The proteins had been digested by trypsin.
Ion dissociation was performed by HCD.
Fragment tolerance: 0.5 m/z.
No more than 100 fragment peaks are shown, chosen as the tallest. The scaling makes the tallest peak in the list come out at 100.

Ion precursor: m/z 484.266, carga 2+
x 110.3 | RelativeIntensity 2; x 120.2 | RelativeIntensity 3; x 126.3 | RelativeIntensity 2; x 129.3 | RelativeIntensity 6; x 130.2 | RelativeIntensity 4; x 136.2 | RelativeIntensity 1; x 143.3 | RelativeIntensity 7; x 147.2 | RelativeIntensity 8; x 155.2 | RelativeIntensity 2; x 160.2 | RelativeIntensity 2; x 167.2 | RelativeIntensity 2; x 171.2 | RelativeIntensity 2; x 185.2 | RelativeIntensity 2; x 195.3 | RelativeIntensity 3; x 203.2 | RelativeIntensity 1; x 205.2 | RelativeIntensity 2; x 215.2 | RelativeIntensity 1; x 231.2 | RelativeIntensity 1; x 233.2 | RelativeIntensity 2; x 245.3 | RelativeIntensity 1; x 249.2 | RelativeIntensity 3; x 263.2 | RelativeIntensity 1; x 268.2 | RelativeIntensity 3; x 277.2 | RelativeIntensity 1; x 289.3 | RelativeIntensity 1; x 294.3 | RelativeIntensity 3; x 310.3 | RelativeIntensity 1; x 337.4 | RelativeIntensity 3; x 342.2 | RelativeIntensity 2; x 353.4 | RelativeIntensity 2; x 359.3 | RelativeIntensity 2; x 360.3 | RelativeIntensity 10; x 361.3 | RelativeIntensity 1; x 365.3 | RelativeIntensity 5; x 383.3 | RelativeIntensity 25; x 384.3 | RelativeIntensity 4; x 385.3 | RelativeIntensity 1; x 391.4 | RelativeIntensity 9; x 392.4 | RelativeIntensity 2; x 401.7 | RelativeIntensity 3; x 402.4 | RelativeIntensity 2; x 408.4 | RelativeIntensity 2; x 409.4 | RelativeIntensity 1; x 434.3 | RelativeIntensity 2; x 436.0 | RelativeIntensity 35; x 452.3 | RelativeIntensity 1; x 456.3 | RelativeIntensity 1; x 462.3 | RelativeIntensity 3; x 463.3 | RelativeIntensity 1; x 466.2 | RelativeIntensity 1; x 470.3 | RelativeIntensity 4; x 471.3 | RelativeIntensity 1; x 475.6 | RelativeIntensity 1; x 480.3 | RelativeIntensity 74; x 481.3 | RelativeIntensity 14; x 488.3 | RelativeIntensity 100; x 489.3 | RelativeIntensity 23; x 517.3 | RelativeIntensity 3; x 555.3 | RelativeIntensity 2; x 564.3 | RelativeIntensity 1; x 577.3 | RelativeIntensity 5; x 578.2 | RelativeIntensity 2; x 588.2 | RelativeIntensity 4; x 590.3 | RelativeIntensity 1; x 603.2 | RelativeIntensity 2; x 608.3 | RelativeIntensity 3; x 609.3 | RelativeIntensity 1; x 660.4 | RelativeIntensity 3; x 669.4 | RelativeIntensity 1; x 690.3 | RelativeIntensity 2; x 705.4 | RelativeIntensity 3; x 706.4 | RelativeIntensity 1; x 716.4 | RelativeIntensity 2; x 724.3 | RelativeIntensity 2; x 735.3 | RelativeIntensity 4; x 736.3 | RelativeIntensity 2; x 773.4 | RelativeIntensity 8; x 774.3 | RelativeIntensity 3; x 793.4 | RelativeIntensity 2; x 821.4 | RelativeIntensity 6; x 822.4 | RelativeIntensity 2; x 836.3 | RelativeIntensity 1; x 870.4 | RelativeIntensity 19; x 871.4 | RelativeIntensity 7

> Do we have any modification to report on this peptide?
No modification to report.

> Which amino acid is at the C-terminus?
Residue: lysine (K).

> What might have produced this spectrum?
PPGLDPPFK 99%

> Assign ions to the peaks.
- 147.2: y1
- 294.3: y2
- 391.4: y3
- 488.3: y4
- 773.4: y7
- 870.4: y8
- 436.0: y8++
- 195.3: b2
- 365.3: b4
- 480.3: b5
- 577.3: b6
- 821.4: b8
- 470.3: y4-H2O
- 462.3: b5-H2O
- 167.2: a2
- 120.2: immonium F
- 392.4: y3 M+1
- 463.3: b5-H2O M+1
- 481.3: b5 M+1
- 489.3: y4 M+1
- 578.2: b6 M+1
- 774.3: y7 M+1
- 822.4: b8 M+1
- 871.4: y8 M+1

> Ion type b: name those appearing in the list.
b2, b4, b5, b6 and b8.

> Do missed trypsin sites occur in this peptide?
None present.

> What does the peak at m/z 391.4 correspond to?
The ion y3 gives the peak at m/z 391.4; it corresponds to the last 3 residues (PFK), charge 1+.

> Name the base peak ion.
Ion: y4. m/z: 488.3. Corresponds to the last 4 residues (PPFK), charge 1+.